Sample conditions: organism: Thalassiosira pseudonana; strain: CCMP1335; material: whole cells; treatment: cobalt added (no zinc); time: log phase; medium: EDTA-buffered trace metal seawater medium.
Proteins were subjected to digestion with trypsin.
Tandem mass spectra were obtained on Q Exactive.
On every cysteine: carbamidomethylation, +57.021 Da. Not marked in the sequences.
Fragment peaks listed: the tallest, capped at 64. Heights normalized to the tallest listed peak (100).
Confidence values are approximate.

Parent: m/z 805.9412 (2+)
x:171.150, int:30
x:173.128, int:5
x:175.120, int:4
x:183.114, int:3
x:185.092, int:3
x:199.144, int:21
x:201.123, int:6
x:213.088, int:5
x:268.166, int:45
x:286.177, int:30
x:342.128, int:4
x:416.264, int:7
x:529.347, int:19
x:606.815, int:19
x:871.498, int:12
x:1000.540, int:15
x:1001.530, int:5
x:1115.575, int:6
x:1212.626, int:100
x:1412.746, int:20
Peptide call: VVSLPDELNDIQLR
Reliability: confident, 99%
Formula: C70H119N19O24
Calculated mass: 1609.8675 Da
Intensity explained: 99%
Bond coverage: 9 of 13
Protein: Alkaline phosphatase (THAPSDRAFT_260835, B8BQ67)
Observed mass: 1609.868 Da
Peak annotations:
x:171.150, int:30, id:a2
x:173.128, int:5, id:int(SL-CO)
x:175.120, int:4, id:y1
x:183.114, int:3, id:int(SL-H2O)
x:185.092, int:3, id:int(PD-CO)
x:199.144, int:21, id:b2
x:201.123, int:6, id:int(SL)
x:213.088, int:5, id:int(PD)
x:268.166, int:45, id:b3-H2O
x:286.177, int:30, id:b3
x:342.128, int:4, id:int(PDE)
x:416.264, int:7, id:y3
x:529.347, int:19, id:y4
x:606.815, int:19, id:y10++
x:871.498, int:12, id:y7
x:1000.540, int:15, id:y8
x:1001.530, int:5, id:?
x:1115.575, int:6, id:y9
x:1212.626, int:100, id:y10
x:1412.746, int:20, id:y12